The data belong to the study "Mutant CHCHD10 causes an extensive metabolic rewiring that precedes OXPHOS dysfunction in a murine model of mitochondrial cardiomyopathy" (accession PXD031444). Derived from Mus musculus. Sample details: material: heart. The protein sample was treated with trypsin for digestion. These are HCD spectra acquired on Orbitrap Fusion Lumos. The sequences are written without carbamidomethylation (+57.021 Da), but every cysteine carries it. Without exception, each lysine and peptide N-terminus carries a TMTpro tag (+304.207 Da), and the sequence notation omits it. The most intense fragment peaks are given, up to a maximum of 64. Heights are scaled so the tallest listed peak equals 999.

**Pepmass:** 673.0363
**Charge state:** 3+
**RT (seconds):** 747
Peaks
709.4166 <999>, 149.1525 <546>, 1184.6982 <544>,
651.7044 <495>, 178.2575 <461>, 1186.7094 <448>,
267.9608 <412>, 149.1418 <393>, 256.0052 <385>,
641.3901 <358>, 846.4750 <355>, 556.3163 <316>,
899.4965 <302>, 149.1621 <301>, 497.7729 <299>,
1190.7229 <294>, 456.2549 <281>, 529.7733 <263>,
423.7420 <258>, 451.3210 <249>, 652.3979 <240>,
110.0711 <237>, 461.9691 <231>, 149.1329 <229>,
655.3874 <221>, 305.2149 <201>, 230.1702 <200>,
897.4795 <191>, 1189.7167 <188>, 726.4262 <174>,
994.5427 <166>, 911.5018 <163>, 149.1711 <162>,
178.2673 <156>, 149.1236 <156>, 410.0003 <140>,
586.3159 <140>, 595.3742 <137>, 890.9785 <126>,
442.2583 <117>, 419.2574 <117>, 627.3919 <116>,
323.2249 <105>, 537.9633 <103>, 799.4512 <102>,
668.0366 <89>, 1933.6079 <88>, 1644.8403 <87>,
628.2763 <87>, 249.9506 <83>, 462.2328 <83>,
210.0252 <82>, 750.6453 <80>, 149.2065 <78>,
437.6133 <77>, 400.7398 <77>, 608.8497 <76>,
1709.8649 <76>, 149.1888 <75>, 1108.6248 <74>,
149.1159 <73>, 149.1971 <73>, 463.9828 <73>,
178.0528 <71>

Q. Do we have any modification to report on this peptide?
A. Yes, this peptide has oxidation on M7.

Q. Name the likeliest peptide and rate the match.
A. {"NHVAGQM(ox)LHGGGSK": 0.99}

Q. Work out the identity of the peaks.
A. 451.3210 = y1; 595.3742 = y3; 652.3979 = y4; 709.4166 = y5; 846.4750 = y6; 423.7420 = y6²⁺; 419.2574 = b1; 556.3163 = b2; 655.3874 = b3; 726.4262 = b4; 911.5018 = b6; 456.2549 = b6²⁺; 529.7733 = b7²⁺; 586.3159 = b8²⁺; 994.5427 = b7-CH4SO; 627.3919 = a3; 651.7044 = prec-CH4SO³⁺; 110.0711 = imm(H); 305.2149 = cleaved tag